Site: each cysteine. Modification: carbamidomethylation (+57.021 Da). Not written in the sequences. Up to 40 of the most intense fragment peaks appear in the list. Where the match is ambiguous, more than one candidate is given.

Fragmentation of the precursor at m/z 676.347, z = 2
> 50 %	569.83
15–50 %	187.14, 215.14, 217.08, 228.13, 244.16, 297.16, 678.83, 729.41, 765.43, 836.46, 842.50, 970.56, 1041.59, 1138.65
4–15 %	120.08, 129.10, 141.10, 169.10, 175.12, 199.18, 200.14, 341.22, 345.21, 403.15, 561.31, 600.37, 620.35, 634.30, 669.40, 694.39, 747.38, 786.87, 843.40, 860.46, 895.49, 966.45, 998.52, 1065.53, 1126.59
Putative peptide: TDADLAAYLGVSR
Estimated probability: 90%
Mods: none; Chemical formula: C58H94N16O21; Calculated monoisotopic mass: 1350.6779 Da; Matched intensity: 14%; Backbone bonds with an ion: 6 of 12; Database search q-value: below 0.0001; Stretches of unproven order: T1-D2, A3-D4, Y8-S12
Annotation: {"175.12": "y1", "217.08": "b2", "403.15": "b4", "694.39": "y6", "765.43": "y7", "836.46": "y8"}
Another precursor seems to contribute: ITPAQLEAAITPK [z=2] - b2 215.14, y2 244.16, y3 345.21, y6 600.37, y7 729.41, y8 842.50, b9 895.49, y9 970.56, y10 1041.59, y11 1138.65

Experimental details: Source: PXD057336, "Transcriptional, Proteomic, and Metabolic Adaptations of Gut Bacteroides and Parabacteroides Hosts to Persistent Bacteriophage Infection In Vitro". Pellets and lyophilized supernatants were lysed in SDS/TEAB, reduced with DTT, alkylated with IAA and trypsin-digested on S-Trap columns. 1D nanoLC-MS/MS ran on a 75 cm C18 column with a 140 min gradient on an Orbitrap Exploris 480, top-15 DDA. The proteins were cleaved with trypsin. The mass spectrometer used was Orbitrap Exploris 480, with HCD as the fragmentation method.